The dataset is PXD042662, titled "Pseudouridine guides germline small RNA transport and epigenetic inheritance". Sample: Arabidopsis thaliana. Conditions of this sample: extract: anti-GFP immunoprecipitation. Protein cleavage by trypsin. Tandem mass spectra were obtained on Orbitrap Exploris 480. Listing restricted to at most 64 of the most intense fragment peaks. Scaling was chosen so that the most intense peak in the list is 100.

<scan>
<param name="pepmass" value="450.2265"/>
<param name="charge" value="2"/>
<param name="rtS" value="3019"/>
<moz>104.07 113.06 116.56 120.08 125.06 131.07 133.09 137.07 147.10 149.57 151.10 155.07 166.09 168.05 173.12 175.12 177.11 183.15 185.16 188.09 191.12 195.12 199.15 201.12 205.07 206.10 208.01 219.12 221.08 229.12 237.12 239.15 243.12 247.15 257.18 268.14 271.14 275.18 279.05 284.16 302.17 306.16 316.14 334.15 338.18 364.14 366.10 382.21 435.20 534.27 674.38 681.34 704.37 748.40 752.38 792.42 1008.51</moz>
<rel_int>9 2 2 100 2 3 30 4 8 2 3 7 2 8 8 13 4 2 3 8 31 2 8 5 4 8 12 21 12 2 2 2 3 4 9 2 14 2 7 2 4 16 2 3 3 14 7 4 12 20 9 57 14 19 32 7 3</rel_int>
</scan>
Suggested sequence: FAFVEMR
Probability: 99%
PTMs: none | Formula: C42H62N10O10S | Calculated mass: 898.4371 Da | Matched intensity: 47% | Cleavages seen: 5 of 6 | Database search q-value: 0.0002 | Precursor neutral mass: 898.438 Da
What each peak is: 306.16 (y2), 435.20 (y3), 534.27 (y4), 681.34 (y5), 752.38 (y6), 191.12 (a2), 338.18 (a3), 201.12 (internal-VE-CO), 229.12 (internal-VE), 247.15 (internal-FV), 120.08 (F immonium)